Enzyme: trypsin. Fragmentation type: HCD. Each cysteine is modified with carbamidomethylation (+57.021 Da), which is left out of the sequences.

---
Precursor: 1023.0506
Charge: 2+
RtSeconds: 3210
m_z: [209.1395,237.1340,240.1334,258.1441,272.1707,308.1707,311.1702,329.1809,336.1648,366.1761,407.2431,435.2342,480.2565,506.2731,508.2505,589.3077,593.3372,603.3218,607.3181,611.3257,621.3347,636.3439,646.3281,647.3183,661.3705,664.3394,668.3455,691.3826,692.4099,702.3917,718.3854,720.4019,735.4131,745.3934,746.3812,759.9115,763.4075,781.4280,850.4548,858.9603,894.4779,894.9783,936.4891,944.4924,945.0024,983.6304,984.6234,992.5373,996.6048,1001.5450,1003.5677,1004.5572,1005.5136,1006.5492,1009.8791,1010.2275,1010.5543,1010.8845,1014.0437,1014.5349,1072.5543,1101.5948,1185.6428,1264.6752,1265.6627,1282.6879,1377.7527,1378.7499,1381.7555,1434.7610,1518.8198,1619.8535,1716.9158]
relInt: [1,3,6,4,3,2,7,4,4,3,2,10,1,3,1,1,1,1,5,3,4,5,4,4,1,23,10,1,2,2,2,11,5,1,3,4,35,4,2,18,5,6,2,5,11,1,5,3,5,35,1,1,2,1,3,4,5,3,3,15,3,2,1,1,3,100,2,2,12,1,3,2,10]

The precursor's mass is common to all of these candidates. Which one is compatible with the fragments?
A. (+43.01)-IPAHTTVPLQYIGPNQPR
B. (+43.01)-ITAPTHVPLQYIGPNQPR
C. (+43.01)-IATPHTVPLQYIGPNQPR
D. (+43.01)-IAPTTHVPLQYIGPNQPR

(+43.01)-ITAPTHVPLQYIGPNQPR, listed as B.

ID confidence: almost certain, 99%
Assigned peaks: {"y11": 1282.6879, "b7": 763.4075, "b6": 664.3394, "y15++": 858.9603, "prec-NH3++": 1014.5349, "y12": 1381.7555, "y17++": 945.0024, "y15": 1716.9158, "internal PTHV": 435.2342, "y6": 668.3455, "b3-H2O": 311.1702, "b2-H2O": 240.1334, "y16++ M+1": 894.9783, "a7": 735.4131, "y16++": 894.4779, "y8": 944.4924, "a6": 636.3439, "b6-H2O": 646.3281, "internal PTH": 336.1648, "b2": 258.1441, "b3": 329.1809, "y7": 781.4280, "y13++": 759.9115, "y5": 611.3257, "y13": 1518.8198, "y2": 272.1707, "prec-H2O++": 1014.0437, "internal HV": 237.1340, "y11-NH3": 1265.6627, "y9": 1072.5543, "b12 M+1": 1378.7499, "b12": 1377.7527, "y14": 1619.8535, "y15-NH3++": 850.4548, "b10": 1101.5948, "y17-NH3++": 936.4891, "b11": 1264.6752, "b7-H2O": 745.3934, "y10": 1185.6428, "internal HV-CO": 209.1395, "y12++": 691.3826, "b13": 1434.7610}